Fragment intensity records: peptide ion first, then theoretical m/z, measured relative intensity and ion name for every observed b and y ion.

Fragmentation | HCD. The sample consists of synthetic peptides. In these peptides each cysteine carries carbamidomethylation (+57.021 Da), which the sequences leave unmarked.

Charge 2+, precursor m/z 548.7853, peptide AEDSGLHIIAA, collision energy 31
201.087(999) (b2)
823.394(809) (b8)
161.092(719) (y2)
710.310(599) (b7)
896.484(599) (y9)
936.479(490) (b9)
316.114(200) (b3)
781.457(150) (y8)
355.659(130) (b7++)
1007.516(130) (b10)
524.319(120) (y5)
412.201(110) (b8++)
694.425(60) (y7)
1025.526(50) (y10)
573.251(40) (b6)
274.176(30) (y3)
403.146(30) (b4)
460.167(30) (b5)
468.743(30) (b9++)
637.403(20) (y6)

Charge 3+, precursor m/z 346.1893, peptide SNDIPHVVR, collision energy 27
304.187(999) (y5++)
607.367(739) (y5)
510.315(230) (y4)
255.661(220) (y4++)
373.256(220) (y3)
175.119(90) (y1)
202.082(90) (b2)
274.187(60) (y2)
360.729(40) (y6++)
418.243(30) (y7++)
317.109(20) (b3)
720.452(20) (y6)
475.264(10) (y8++)

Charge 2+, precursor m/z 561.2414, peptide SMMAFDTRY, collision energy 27
903.403(999) (y7)
772.362(919) (y6)
701.325(679) (y5)
219.080(539) (b2)
439.230(450) (y3)
554.257(220) (y4)
350.120(210) (b3)
421.157(70) (b4)
452.205(70) (y7++)
182.081(30) (y1)
338.182(20) (y2)
351.166(20) (y5++)
940.402(20) (b8)
517.725(10) (y8++)

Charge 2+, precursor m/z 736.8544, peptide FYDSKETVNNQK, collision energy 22
581.789(999) (y10++)
832.416(837) (y7)
524.275(651) (y9++)
703.373(465) (y6)
503.257(395) (y4)
426.166(372) (b3)
311.139(325) (b2)
1162.570(325) (y10)
641.293(302) (b5)
1047.543(302) (y9)
663.320(279) (y11++)
770.336(279) (b6)
513.198(256) (b4)
663.802(256) (b11++)
970.452(256) (b8)
389.214(209) (y3)
960.511(186) (y8)
602.326(163) (y5)
1084.495(139) (b9)
871.383(116) (b7)
1198.537(116) (b10)
147.113(93) (y1)
275.171(93) (y2)

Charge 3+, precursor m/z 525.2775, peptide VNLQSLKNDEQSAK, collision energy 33
737.878(999) (y13++)
680.857(859) (y12++)
214.119(569) (b2)
560.286(500) (y10++)
791.353(470) (y7)
919.448(340) (y8)
624.315(330) (y11++)
1119.564(330) (y10)
147.113(260) (y1)
460.228(230) (y8++)
562.283(190) (y5)
305.182(180) (y3)
327.203(160) (b3)
677.310(160) (y6)
1032.532(120) (y9)
218.150(110) (y2)
433.241(100) (y4)
516.770(100) (y9++)
1247.623(50) (y11)
339.159(40) (y6++)
542.293(10) (b5)

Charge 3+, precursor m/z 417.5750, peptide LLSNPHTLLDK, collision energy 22
512.775(999) (y9++)
569.317(450) (y10++)
412.237(250) (y7++)
227.175(140) (b2)
823.467(130) (y7)
469.259(40) (y8++)
147.113(30) (y1)
589.356(30) (y5)
363.711(20) (y6++)
726.414(20) (y6)
488.308(10) (y4)

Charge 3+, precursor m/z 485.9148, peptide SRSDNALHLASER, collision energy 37
575.315(999) (y5)
744.363(799) (b7)
462.231(779) (y4)
631.279(689) (b6)
560.242(430) (b5)
712.374(430) (y6)
175.119(310) (y1)
356.690(240) (y6++)
446.199(230) (b4)
441.215(150) (b8++)
391.194(120) (y3)
244.140(30) (b2)
280.625(30) (b5++)
316.143(30) (b6++)
497.757(30) (b9++)
825.458(30) (y7)
881.422(30) (b8)
533.275(20) (b10++)
331.172(10) (b3)

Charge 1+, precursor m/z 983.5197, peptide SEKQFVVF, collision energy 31
719.372(999) (b6)
473.235(949) (b4)
620.304(799) (b5)
818.441(519) (b7)
345.177(360) (b3)
767.445(110) (y6)
217.082(90) (b2)
265.155(70) (y2)

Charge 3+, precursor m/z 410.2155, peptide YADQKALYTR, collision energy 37
623.351(999) (y5)
552.314(549) (y4)
439.230(490) (y3)
175.119(300) (y1)
751.446(300) (y6)
276.167(180) (y2)
235.108(90) (b2)
376.227(50) (y6++)
879.505(40) (y7)
350.135(30) (b3)
312.179(20) (y5++)
497.769(10) (y8++)
533.288(10) (y9++)
677.325(10) (b6)

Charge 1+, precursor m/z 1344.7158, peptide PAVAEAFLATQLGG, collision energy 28
870.472(999) (b9)
799.435(899) (b8)
686.351(879) (b7)
1212.662(729) (b12)
1099.578(539) (b11)
539.282(500) (b6)
971.520(430) (b10)
468.245(300) (b5)
268.166(130) (b3)
339.203(130) (b4)
1269.684(120) (b13)
806.441(100) (y8)
659.372(70) (y7)
169.097(40) (b2)

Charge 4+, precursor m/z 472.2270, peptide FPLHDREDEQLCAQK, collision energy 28
634.289(999) (b10++)
506.239(899) (y4)
570.259(450) (b9++)
346.208(310) (y3)
619.323(240) (y5)
505.738(220) (b8++)
147.113(190) (y1)
560.751(160) (y9++)
690.831(140) (b11++)
580.277(120) (y14+++)
423.195(90) (b10+++)
275.171(80) (y2)
253.623(70) (y4++)
245.128(50) (b2)
747.382(50) (y6)
310.165(40) (y5++)
380.509(40) (b9+++)
764.844(40) (y12++)
358.213(30) (b3)
448.225(30) (b7++)
510.232(30) (y12+++)
696.315(30) (y11++)
248.139(20) (b4++)
495.271(20) (b4)
610.298(20) (b5)
821.386(20) (y13++)
1139.512(20) (b9)
1267.570(20) (b10)
337.495(10) (b8+++)
1010.469(10) (b8)
1120.494(10) (y9)

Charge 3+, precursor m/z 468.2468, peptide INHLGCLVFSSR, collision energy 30
496.251(999) (y4)
695.329(320) (b6)
595.320(300) (y5)
349.183(260) (y3)
808.413(230) (b7)
175.119(70) (y1)
365.193(70) (b3)
262.151(50) (y2)
348.168(50) (b6++)
248.629(40) (y4++)
535.299(40) (b5)
708.404(40) (y6)
907.482(30) (b8)
478.277(10) (b4)
645.325(10) (y11++)
925.456(10) (y8)